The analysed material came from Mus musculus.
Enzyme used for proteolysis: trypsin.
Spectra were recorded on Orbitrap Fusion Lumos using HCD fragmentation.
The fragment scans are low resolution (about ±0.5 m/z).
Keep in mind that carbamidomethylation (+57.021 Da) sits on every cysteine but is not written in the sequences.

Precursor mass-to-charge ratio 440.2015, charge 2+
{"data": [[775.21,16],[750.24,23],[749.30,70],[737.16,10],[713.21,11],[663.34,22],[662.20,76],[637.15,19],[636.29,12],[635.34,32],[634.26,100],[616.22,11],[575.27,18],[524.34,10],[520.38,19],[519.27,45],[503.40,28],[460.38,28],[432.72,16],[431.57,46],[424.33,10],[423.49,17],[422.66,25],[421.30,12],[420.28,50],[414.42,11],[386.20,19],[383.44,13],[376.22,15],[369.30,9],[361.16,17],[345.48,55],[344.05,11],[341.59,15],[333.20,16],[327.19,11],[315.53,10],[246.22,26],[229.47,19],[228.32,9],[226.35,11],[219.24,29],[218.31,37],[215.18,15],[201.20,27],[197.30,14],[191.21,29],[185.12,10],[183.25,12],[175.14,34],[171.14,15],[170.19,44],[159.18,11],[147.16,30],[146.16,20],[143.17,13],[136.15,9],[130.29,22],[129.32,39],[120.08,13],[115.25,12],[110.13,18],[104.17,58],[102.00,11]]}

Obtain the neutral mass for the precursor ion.
The expression (m/z − 1.00728) × 2 evaluates to 878.388 Da.

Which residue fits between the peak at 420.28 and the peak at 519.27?
The residue mass of valine (V) is 99.07, which matches the gap of 98.99.

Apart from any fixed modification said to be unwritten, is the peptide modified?
Modifications to report: none.

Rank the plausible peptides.
NMDVSSAR (confidence 0.99)

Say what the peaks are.
y1 +R at 175.14, y4 +SSA at 420.28, y5 +V at 519.27, y7^2+ +MD at 383.44, b3 +NMD at 361.16, b3-NH3 at 344.05, y2 or b2 at 246.22, y3 or a3 at 333.20, y6 or b6 at 634.26, parent-H2O^2+ at 431.57, M immonium at 104.17, y4 M+1 at 421.30, y5 M+1 at 520.38